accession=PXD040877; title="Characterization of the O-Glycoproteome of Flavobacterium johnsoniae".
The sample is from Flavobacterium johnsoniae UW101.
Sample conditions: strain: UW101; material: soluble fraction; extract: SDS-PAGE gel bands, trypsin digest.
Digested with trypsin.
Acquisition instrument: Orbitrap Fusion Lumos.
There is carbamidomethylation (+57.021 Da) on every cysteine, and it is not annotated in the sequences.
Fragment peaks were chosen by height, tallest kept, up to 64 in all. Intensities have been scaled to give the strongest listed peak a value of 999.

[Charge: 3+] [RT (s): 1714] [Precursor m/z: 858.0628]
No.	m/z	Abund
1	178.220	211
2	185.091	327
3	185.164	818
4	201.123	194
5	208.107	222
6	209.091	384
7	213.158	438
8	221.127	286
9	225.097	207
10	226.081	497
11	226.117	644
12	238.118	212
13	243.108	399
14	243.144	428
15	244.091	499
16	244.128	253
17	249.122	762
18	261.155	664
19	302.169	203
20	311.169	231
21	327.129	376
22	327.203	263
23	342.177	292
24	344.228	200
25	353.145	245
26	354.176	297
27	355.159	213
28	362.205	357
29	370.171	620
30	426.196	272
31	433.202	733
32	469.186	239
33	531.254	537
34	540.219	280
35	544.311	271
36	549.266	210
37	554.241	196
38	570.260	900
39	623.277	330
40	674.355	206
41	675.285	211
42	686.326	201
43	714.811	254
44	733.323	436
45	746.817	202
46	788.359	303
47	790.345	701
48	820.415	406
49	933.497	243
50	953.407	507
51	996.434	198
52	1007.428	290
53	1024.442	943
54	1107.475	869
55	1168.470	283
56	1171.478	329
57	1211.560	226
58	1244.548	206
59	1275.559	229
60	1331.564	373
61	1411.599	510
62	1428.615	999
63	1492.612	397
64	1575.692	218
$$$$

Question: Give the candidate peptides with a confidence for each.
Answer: KNETVTFLFPSHM[Oxidation]AYGYHGDNK
How sure: very strong

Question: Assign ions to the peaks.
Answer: [(1428.615, "y13-CH4SO"), (1024.442, "y9"), (570.260, "y5"), (1107.475, "y10-CH4SO"), (433.202, "y4"), (790.345, "y7"), (261.155, "y2"), (226.117, "b2-NH3"), (953.407, "y8"), (733.323, "y6"), (243.144, "b2"), (820.415, "b7"), (1492.612, "y13"), (1331.564, "y12-CH4SO"), (362.205, "internal-TFL"), (1171.478, "y10"), (354.176, "b3-H2O"), (540.219, "internal-PSHM[Oxidation]A"), (714.811, "y13-CH4SO²⁺"), (244.128, "y2-NH3"), (933.497, "b8"), (469.186, "internal-PSHM[Oxidation]"), (1575.692, "y14-CH4SO"), (355.159, "b3-NH3"), (302.169, "internal-TVT"), (746.817, "y13²⁺")]